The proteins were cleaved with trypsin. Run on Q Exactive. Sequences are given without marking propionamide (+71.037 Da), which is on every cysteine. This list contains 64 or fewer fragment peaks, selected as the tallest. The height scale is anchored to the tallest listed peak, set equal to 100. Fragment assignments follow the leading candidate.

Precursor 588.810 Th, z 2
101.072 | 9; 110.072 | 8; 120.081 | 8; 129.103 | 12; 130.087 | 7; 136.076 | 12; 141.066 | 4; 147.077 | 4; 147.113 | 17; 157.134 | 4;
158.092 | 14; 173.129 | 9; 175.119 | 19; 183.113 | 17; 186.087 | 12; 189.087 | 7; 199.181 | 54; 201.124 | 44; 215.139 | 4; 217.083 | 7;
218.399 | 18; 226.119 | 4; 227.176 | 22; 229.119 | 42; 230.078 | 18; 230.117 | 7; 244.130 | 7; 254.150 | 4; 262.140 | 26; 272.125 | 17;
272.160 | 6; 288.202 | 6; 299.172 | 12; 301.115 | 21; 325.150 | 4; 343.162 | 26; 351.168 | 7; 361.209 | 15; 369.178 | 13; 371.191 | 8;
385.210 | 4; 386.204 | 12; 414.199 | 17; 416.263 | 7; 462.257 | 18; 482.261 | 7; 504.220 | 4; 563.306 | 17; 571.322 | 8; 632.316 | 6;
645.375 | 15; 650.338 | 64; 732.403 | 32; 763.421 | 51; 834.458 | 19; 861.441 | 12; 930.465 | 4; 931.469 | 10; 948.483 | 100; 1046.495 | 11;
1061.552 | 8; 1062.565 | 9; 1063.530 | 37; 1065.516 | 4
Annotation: 129.103: y1-H2O, 130.087: y1-NH3, 147.113: y1, 158.092: internal NA-CO, 186.087: internal NA, 189.087: internal ST, 201.124: a2, 229.119: b2, 230.078: internal DN, 244.130: y2-H2O, 254.150: internal ALS-H2O, 262.140: y2, 272.160: internal ALS, 299.172: internal NAL, 301.115: internal DNA, 325.150: b3-H2O, 343.162: b3, 361.209: y3, 386.204: a4, 414.199: b4, 462.257: y4, 563.306: y5, 650.338: y6, 763.421: y7, 834.458: y8, 931.469: y9-NH3, 1046.495: y10-NH3, 1063.530: y10
Leading candidate: IDNALSTTVDK
Confidence: very high
Modifications: none | Chemical formula: C49H85N13O20 | Residues the ladder does not order: none